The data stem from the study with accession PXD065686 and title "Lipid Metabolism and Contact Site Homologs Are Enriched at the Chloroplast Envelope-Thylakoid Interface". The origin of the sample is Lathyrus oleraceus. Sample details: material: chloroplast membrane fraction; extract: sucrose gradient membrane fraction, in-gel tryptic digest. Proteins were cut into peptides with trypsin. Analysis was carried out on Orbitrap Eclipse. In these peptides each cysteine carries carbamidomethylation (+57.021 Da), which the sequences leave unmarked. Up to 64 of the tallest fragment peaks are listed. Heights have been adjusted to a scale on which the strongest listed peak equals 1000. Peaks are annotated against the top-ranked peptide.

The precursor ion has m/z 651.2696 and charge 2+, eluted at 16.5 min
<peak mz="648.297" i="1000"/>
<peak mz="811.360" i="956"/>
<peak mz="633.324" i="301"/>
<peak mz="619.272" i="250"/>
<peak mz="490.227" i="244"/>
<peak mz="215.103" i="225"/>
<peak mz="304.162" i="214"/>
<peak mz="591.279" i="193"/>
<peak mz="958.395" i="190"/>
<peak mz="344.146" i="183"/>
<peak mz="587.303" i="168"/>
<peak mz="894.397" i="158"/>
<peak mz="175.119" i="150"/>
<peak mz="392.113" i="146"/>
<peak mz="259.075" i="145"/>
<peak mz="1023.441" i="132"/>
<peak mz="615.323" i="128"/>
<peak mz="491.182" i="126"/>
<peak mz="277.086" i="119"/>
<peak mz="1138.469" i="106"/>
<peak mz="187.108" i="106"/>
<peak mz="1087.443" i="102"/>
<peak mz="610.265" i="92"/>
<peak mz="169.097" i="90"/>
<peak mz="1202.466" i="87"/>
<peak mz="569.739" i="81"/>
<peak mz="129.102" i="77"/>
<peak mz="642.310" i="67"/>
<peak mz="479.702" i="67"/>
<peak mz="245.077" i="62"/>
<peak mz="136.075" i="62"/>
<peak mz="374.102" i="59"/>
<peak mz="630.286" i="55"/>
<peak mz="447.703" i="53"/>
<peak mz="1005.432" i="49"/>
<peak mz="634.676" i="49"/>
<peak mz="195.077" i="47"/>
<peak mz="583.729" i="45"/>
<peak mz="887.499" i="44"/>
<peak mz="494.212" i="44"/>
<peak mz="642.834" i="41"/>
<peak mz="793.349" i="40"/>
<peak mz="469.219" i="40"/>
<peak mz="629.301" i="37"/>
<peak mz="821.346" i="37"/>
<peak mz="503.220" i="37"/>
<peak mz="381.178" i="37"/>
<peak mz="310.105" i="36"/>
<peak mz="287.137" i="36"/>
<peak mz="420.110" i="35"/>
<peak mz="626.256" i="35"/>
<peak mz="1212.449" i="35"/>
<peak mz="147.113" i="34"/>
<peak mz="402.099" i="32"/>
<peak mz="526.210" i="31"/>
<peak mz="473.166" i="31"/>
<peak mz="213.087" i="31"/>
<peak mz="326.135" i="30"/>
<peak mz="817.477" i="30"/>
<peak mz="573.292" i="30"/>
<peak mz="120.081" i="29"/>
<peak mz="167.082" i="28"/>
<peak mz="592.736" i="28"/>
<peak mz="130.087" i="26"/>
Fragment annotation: y(1) at 175.12 | y(2) at 304.16 | y(4) at 490.23 | y(5) at 591.28 | y(6) at 648.30 | y(7) at 811.36 | y(8) at 958.40 | y(8)(2+) at 479.70 | y(9) at 1087.44 | y(10) at 1202.47 | b(2) at 215.10 | b(3) at 344.15 | b(4) at 491.18 | y(2)-NH3 at 287.14 | y(6)-H2O at 630.29 | y(7)-H2O at 793.35 | y(8)-CH4SO at 894.40 | y(8)-CH4SO(2+) at 447.70 | y(9)-CH4SO at 1023.44 | y(10)-CH4SO at 1138.47 | y(10)-H2O(2+) at 592.74 | b(3)-H2O at 326.14 | a(2) at 187.11 | precursor-CH4SO(2+) at 619.27 | DE internal at 245.08 | EM(ox)-H2O internal at 259.08 | EM(ox) internal at 277.09 | DEM(ox)-H2O internal at 374.10 | DEM(ox) internal at 392.11 | immonium Y at 136.08
Top candidate: VDEM(ox)YGTGEER [0.99]
Chemical formula: C52H80N14O23S
Precursor error: +0.4 ppm
Intensity explained: 73%
Bond coverage: 9 of 10
Species: Pisum sativum
Order not shown by the fragments: G8-E9